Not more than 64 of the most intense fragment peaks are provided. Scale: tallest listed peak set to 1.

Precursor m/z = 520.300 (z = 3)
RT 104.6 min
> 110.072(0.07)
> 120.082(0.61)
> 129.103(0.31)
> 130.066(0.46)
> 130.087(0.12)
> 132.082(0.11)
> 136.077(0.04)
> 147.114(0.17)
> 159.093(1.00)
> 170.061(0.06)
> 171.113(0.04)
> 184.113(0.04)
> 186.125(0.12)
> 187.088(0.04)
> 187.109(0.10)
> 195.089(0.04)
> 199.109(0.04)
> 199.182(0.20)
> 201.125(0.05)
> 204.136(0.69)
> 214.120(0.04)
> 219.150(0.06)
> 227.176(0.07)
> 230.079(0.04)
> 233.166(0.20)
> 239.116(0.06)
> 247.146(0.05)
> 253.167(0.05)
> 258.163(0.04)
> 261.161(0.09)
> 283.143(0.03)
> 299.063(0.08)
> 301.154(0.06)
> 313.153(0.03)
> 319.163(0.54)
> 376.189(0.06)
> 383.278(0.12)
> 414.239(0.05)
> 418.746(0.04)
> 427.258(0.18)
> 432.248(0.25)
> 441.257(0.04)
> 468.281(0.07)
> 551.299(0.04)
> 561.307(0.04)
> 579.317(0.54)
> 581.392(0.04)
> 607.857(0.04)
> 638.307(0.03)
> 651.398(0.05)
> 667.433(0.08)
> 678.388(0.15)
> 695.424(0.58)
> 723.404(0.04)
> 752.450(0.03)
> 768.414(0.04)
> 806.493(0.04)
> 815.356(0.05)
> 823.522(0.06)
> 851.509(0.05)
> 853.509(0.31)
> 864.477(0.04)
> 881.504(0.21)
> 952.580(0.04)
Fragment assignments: y1 147.114, y2 204.136, y3 319.163, y4 432.248, y5 579.317, y6 678.388, y12(2+) 723.404, b2 227.176, b3 383.278, b6 695.424, b7 881.504, b7(2+) 441.257, y1-H2O 129.103, y1-NH3 130.087, y2-H2O 186.125, y2-NH3 187.109, y3-H2O 301.154, y4-H2O 414.239, y5-H2O 561.307, a2 199.182, a6 667.433, a7 853.509, int PT-CO 171.113, int PT 199.109, int VF-CO 219.150, int FL-CO 233.166, int VF 247.146, int FL 261.161, int PTN 313.153, int FLD 376.189, immonium F 120.082, immonium W 159.093
Matches:
#1 ILRPTNWVFLDGK [99%]
Modified residues: none; Calculated mass: 1557.8667 Da; Intensity explained: 77%; Bonds covered: 10 of 12; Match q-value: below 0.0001; From protein: C-22 sterol desaturase ERG5 (ERG5, G1UB11); Protein positions: 130-142; Organism: Candida albicans; Neutral mass: 1557.878 Da; Residues the ladder does not order: P4-N6

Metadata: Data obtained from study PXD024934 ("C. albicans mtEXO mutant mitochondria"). Taxon: Candida albicans. The digestion used trypsin. Instrument and fragmentation method: LTQ Orbitrap Elite, HCD.